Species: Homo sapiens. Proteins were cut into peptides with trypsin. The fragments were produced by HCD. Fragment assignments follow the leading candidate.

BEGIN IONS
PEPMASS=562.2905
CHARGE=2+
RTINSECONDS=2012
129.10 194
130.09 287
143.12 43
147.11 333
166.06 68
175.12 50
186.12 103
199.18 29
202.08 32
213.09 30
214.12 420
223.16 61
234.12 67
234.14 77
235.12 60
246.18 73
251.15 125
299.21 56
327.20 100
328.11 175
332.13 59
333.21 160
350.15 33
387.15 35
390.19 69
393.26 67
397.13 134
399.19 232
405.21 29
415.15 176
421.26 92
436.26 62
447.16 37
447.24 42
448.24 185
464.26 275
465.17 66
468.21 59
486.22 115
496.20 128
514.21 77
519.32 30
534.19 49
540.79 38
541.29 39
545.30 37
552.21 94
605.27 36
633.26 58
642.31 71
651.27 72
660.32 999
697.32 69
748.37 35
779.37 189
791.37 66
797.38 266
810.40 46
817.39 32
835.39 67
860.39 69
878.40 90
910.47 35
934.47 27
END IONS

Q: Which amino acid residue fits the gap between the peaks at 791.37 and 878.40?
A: The two peaks differ by 87.03; this matches serine (S), residue mass 87.03.

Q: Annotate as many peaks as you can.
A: y1 +K (147.11) | y2 +V (246.18) | y3 +S (333.21) | y4 +D (448.24) | y6 +PD (660.32) | y7 +H (797.38) | y7^2 (399.19) | y8 +I (910.47) | b2 +[+43.0058]-GL (214.12) | b3 +I (327.20) | b4 +H (464.26) | b7 +PDD (791.37) | b8 +S (878.40) | y1-H2O (129.10) | y1-NH3 (130.09) | y6-H2O (642.31) | y7-H2O (779.37) | y7-H2O^2 (390.19) | b8-H2O (860.39) | a2 (186.12) | a3 (299.21) | a4 (436.26) | PD internal (213.09) | IH-CO internal (223.16) | HP internal (235.12) | IH internal (251.15) | PDD internal (328.11) | HPD internal (350.15) | PDDS internal (415.15) | HPDD internal (465.17) | PDDSV internal (514.21)

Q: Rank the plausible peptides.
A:
* [+43.0058]-GLIHPDDSVK (prob. 0.99)

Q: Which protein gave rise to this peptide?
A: 26S proteasome non-ATPase regulatory subunit 5 (PSMD5, Q16401), residues 91 to 100.